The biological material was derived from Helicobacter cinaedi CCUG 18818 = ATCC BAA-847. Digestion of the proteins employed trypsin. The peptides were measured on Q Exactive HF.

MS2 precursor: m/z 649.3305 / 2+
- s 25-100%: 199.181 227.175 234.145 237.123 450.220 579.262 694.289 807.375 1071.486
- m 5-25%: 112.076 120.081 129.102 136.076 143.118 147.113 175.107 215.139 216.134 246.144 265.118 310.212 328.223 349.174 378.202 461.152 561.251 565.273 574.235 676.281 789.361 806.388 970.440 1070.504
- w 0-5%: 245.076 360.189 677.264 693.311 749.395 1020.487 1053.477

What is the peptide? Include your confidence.
LITYLN[Deamidated]ETDSK, 99%

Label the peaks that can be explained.
129.102 = y1-H2O | 136.076 = immonium Y | 147.113 = y1 | 199.181 = a2 | 215.139 = internal IT | 216.134 = y2-H2O | 227.175 = b2 | 234.145 = y2 | 237.123 = internal TY-CO | 245.076 = internal N[Deamidated]E | 265.118 = internal TY | 310.212 = b3-H2O | 328.223 = b3 | 349.174 = y3 | 360.189 = internal ITY-H2O | 378.202 = internal ITY | 450.220 = y4 | 461.152 = internal N[Deamidated]ETD | 561.251 = y5-H2O | 579.262 = y5 | 676.281 = y6-H2O | 677.264 = y6-NH3 | 694.289 = y6 | 789.361 = y7-H2O | 807.375 = y7 | 970.440 = y8 | 1053.477 = y9-H2O | 1071.486 = y9

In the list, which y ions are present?
y1, y2, y3, y4, y5, y6, y7, y8 and y9.

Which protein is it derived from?
Ferritin (ftnA, A0AAI8QI55), residues 57 to 67.

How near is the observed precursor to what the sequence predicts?
The m/z should be 649.3297 in theory, so the error is +1.2 ppm.

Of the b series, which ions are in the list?
b2 and b3.